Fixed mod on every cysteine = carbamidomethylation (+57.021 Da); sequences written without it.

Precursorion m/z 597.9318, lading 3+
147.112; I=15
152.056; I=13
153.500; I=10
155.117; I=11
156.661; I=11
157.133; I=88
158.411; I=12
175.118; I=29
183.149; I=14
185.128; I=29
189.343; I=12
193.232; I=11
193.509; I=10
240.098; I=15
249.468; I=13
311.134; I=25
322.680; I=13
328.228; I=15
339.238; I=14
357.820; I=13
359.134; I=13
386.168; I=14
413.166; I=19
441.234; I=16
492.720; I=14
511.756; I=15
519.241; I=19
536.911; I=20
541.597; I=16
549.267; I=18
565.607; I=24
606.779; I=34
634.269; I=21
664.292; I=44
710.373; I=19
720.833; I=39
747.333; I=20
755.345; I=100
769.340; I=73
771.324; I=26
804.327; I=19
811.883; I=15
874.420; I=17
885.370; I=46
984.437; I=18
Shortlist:
1) ALS(+79.97)LDDLVNHDENEK, probability 99%
Formula: C71H115N20O32P
Theoretical neutral mass: 1790.7724 Da
Intensity explained: 55%
Cleavages seen: 11 of 14
Measured neutral mass: 1790.774 Da
Order not fixed by the main ion series: A1-L2, E12-E14
Explained peaks:
- 147.112: y1
- 157.133: a2
- 185.128: b2
- 386.168: y6 2+
- 492.720: y8 2+
- 519.241: y4
- 549.267: y9 2+
- 606.779: y10 2+
- 634.269: y5
- 664.292: y11 2+
- 710.373: b7-H3PO4
- 720.833: y12 2+
- 755.345: y13-H3PO4 2+
- 771.324: y6
- 804.327: y13 2+
- 811.883: y14-H3PO4 2+
- 885.370: y7
- 984.437: y8

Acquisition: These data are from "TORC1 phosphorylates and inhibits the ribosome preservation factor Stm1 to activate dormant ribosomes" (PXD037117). The study's record names Saccharomyces cerevisiae and Homo sapiens. MS instrument: Orbitrap Fusion Lumos.